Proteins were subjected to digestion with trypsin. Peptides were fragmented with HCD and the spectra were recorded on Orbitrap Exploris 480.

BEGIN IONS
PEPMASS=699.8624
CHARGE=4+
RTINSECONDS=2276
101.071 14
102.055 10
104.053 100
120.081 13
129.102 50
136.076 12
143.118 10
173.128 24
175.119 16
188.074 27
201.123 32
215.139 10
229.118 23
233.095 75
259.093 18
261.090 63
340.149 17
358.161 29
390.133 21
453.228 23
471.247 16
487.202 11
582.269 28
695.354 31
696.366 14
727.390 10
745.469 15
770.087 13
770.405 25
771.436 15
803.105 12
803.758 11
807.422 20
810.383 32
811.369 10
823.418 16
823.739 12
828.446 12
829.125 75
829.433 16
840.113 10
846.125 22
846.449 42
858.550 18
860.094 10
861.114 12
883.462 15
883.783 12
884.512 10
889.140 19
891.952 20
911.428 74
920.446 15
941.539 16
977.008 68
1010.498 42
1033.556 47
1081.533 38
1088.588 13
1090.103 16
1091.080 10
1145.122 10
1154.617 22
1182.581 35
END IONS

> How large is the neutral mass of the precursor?
2795.420 Da, obtained as 4 × (m/z − 1.00728).

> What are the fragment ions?
m/z 175.119: y1
m/z 453.228: y3
m/z 582.269: y4
m/z 695.354: y5
m/z 810.383: y6
m/z 911.428: y7
m/z 1010.498: y8
m/z 1081.533: y9
m/z 1182.581: y10
m/z 770.405: y13++
m/z 891.952: y15++
m/z 977.008: y17++
m/z 1033.556: y18++
m/z 1090.103: y19++
m/z 1154.617: y20++
m/z 770.087: y20+++
m/z 803.105: y21+++
m/z 846.125: y22+++
m/z 889.140: y23+++
m/z 261.090: b2
m/z 390.133: b3
m/z 233.095: a2
m/z 173.128: internal VT-CO
m/z 201.123: internal VT
m/z 229.118: internal EV
m/z 259.093: internal EE
m/z 340.149: internal EEV-H2O
m/z 358.161: internal EEV
m/z 471.247: internal EVEI
m/z 487.202: internal EEVE
m/z 101.071: immonium Q
m/z 102.055: immonium E
m/z 104.053: immonium M
m/z 120.081: immonium F

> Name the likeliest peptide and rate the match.
MEEVEIIGIKDTQKTAVTDIEMFR
Confidence: 0.99

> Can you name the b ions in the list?
b2 and b3.

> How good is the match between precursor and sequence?
A theoretical m/z of 699.8594 puts the error at +4.3 ppm.

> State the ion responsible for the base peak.
Identity of m/z 104.053: immonium M - the immonium ion of methionine.